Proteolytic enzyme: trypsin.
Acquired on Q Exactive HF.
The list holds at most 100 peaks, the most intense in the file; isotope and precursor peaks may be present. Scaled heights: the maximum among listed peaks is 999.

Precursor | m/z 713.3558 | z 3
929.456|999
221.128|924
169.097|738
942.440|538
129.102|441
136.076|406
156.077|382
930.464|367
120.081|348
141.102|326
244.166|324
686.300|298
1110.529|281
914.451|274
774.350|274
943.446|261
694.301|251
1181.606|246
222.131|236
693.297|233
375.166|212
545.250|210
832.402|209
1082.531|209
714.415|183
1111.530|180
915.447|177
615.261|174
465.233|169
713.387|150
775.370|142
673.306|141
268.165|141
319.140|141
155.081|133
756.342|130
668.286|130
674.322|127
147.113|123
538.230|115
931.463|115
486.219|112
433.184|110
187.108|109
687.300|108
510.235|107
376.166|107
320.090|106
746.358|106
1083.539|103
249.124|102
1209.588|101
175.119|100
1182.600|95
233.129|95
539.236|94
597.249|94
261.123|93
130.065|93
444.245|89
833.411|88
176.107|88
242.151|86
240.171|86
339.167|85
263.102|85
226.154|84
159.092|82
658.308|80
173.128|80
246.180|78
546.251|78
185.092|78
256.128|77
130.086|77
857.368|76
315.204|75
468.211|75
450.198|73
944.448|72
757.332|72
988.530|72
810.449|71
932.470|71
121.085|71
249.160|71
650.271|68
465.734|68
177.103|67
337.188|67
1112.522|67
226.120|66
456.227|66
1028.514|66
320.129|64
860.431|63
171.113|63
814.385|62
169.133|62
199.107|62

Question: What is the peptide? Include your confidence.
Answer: SRWDQTPAPAVPGTTEEAPK 0.99

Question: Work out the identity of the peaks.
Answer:
929.456 → y9
942.440 → b8
129.102 → y1-H2O
930.464 → y9 isotope
244.166 → y2
1110.529 → b10
914.451 → a8
774.350 → b6
943.446 → b8 isotope
1181.606 → a11
545.250 → b4
832.402 → y8
1082.531 → y11-NH3
1111.530 → b10 isotope
915.447 → a8 isotope
615.261 → int. PGTTEE
465.233 → y9++
775.370 → y7
673.306 → b5
268.165 → int. PAV
756.342 → b6-H2O
674.322 → y6
147.113 → y1
931.463 → y9 2nd isotope
486.219 → int. PGTTE
746.358 → a6
1083.539 → y11-NH3 isotope
1209.588 → b11
1182.600 → a11 isotope
444.245 → y4
833.411 → y8 isotope
226.154 → y2-H2O
159.092 → imm(W)
546.251 → b4 isotope
256.128 → int. PGT
130.086 → y1-NH3
315.204 → y3
944.448 → b8 2nd isotope
757.332 → b6-NH3
932.470 → y9 3rd isotope
465.734 → y9++ isotope
337.188 → int. PAPA
456.227 → y9-H2O++
1028.514 → y10
814.385 → y8-H2O

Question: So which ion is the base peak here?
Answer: Identity of m/z 929.456: y9 - the last 9 residues (PGTTEEAPK), charge 1+.

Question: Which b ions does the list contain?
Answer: b4, b5, b6, b8, b10 and b11.